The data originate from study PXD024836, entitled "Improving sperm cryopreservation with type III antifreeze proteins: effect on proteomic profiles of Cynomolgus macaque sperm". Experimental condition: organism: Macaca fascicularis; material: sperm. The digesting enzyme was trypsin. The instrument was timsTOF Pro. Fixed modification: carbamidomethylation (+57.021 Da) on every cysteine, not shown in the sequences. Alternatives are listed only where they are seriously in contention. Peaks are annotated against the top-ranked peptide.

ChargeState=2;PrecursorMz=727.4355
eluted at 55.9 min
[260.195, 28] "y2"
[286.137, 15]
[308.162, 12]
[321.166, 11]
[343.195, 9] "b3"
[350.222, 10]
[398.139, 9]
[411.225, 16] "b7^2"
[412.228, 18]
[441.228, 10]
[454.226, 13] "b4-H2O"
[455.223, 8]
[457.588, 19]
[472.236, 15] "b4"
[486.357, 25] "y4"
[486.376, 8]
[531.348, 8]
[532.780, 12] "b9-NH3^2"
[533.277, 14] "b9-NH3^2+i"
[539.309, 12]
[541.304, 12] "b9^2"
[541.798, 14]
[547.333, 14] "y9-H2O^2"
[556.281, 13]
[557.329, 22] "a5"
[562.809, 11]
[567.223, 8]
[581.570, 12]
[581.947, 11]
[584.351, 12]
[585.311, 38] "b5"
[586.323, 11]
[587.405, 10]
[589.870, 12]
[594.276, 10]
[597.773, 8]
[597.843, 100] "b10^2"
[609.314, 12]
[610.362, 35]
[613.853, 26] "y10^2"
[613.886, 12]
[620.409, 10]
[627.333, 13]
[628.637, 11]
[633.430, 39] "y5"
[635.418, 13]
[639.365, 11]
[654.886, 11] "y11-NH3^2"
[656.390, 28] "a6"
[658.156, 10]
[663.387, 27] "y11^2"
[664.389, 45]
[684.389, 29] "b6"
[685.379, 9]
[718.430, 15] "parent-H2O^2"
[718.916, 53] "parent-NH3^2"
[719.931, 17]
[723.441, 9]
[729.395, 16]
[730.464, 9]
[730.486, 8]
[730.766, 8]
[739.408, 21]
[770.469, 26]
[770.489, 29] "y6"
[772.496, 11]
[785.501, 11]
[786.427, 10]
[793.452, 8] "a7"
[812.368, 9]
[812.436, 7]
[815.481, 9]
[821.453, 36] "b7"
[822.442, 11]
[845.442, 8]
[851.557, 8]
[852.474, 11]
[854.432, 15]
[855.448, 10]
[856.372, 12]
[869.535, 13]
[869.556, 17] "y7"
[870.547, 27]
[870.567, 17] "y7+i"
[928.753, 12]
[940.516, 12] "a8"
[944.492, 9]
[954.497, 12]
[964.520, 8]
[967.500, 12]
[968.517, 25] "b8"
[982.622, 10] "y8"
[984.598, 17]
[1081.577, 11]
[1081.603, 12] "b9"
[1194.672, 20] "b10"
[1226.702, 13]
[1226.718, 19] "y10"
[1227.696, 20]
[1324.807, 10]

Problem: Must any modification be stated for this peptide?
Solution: None to report.

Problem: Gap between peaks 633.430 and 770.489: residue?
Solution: Observed difference: 137.059. Matching residue: histidine (H). Residue mass: 137.059.

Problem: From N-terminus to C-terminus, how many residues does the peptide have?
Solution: Residues: 12.

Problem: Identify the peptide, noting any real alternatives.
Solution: KVDELVHFLLLK [confident, 99%]

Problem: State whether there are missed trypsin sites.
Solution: 1: after K1.

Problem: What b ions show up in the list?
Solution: b3, b4, b5, b6, b7, b8, b9 and b10.

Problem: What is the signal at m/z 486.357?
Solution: m/z 486.357 is y4: the last 4 residues (LLLK), charge 1+.